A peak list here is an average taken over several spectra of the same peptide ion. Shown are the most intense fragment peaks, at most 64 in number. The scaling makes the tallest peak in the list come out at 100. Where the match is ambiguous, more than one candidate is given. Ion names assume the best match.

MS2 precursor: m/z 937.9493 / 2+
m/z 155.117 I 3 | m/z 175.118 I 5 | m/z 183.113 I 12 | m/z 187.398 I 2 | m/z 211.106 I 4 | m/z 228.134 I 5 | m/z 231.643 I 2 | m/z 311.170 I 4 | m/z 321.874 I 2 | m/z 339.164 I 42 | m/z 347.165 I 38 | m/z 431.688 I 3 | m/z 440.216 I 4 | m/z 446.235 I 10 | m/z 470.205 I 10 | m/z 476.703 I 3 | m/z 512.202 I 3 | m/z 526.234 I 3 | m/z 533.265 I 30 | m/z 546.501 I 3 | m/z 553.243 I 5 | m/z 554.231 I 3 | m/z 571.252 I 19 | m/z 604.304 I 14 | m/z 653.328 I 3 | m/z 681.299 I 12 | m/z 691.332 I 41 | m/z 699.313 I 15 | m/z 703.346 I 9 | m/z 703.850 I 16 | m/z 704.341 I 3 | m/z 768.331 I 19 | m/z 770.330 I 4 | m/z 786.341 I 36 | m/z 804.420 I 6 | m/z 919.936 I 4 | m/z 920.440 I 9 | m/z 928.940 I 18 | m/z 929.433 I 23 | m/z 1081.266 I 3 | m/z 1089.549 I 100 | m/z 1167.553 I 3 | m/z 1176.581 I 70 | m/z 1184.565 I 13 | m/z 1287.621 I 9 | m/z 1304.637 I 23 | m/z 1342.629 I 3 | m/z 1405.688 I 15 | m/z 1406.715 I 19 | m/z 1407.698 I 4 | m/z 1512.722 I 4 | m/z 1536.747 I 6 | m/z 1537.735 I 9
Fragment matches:
y1 175.118
a2 183.113
b2 211.106
a3 311.170
b3 339.164
y3 347.165
y4 446.235
b4 470.205
y5 533.265
b5-H2O 553.243
b5-NH3 554.231
b5 571.252
y6 604.304
b6-H2O 681.299
y7 691.332
b6 699.313
y14^2 703.346
b7-H2O 768.331
b7 786.341
y8 804.420
parent-H2O^2 928.940
parent-NH3^2 929.433
y11 1089.549
y12 1176.581
b11 1184.565
y13-NH3 1287.621
y13 1304.637
b13 1342.629
y14 1405.688
First choice: D(-18.01)IQMTQSPSTLSASVGDR
Confidence: 99%
Formula: C76H127N23O30S
Explained intensity: 84%

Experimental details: Which fragmentation method? HCD.